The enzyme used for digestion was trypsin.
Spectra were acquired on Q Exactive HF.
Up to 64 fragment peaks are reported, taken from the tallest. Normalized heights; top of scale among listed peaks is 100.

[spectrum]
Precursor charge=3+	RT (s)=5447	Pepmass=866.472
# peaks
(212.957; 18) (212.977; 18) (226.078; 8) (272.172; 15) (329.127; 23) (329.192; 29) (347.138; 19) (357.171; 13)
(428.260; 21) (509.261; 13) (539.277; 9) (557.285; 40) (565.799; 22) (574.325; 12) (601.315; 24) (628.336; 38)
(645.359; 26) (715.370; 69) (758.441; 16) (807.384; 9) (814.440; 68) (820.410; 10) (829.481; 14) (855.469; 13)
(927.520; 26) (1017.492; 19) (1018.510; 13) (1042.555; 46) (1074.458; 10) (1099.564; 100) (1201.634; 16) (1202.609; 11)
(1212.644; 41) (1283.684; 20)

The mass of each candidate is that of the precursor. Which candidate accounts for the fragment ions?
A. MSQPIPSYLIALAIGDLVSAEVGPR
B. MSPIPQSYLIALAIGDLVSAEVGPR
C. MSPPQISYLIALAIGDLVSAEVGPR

Selected: A, MSQPIPSYLIALAIGDLVSAEVGPR.

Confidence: firm, 99%
Fragment assignments: 272.172 [y2], 329.127 [b3-H2O], 329.192 [y3], 347.138 [b3], 428.260 [y4], 557.285 [b5], 574.325 [internal PSYLI], 628.336 [y6], 645.359 [internal PSYLIA], 715.370 [y7], 814.440 [y8], 927.520 [y9], 1017.492 [b9], 1042.555 [y10], 1099.564 [y11], 1201.634 [b11], 1212.644 [y12], 1283.684 [y13]